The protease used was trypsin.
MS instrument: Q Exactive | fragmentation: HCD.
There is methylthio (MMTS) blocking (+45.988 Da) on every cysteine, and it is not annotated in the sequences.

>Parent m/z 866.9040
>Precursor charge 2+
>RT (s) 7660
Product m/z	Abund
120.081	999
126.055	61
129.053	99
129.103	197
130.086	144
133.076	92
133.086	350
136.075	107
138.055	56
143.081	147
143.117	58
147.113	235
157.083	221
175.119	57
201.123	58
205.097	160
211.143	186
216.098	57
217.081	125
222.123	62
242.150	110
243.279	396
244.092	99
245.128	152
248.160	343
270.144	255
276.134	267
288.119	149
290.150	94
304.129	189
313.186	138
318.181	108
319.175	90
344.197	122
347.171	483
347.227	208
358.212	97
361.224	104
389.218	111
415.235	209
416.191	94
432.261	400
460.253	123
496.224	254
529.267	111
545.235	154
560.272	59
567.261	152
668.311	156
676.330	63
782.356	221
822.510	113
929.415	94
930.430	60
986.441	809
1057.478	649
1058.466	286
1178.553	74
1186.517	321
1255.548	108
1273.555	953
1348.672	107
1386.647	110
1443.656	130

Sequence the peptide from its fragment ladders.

From precursor m/z 866.9040 and charge 2+, the neutral mass comes to 1731.793 Da.

y series from the C-terminal end, starting value H2O + H+ (19.018):
y1 147.113: +128.095 = K
y2 248.160: +101.047 = T
y3 347.227: +99.067 = V
y4 496.224: +148.997 = C(+45.99)
y5 567.261: +71.037 = A
y6 668.311: +101.050 = T
y7 782.356: +114.045 = N
y8 929.415: +147.059 = F
y9 986.441: +57.026 = G
y10 1057.478: +71.037 = A
y11 1186.517: +129.039 = E
y12 1273.555: +87.038 = S
y13 1386.647: +113.092 = L/I
y14 1443.656: +57.009 = G
Between the last y ion and the whole peptide (MH+): 289.14 = residues not identified by this step

b series | from N-terminus | start H+ (1.007):
b2 143.081: +142.074 = maybe A + A
b3 290.150: +147.069 = F
b4 347.171: +57.021 = G
b5 460.253: +113.082 = L/I
b7 676.330: +216.077 = a mass that would fit D + T, or E + S

What the steps support is <142.074>FGLSEAGFNTACVTK; they leave the rest open. I and L are not distinguished.

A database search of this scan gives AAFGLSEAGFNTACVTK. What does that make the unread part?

Gap 142.074 -> AA (142.074)
Its calculated mass is 1731.796 Da, and the precursor gives 1731.793.

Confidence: secure, 99%
Fragment assignments:
- 147.113: y1
- 248.160: y2
- 347.227: y3
- 496.224: y4
- 567.261: y5
- 668.311: y6
- 782.356: y7
- 929.415: y8
- 986.441: y9
- 1057.478: y10
- 1186.517: y11
- 1273.555: y12
- 1386.647: y13
- 1443.656: y14
- 143.081: b2
- 290.150: b3
- 347.171: b4
- 460.253: b5
- 676.330: b7
- 129.103: y1-H2O
- 130.086: y1-NH3
- 1255.548: y12-H2O
- 319.175: a4
- 432.261: a5
- 201.123: int LS
- 205.097: int FG
- 216.098: int NT
- 217.081: int SE
- 276.134: int AFG
- 288.119: int SEA
- 318.181: int FGL
- 389.218: int AFGL
- 120.081: imm F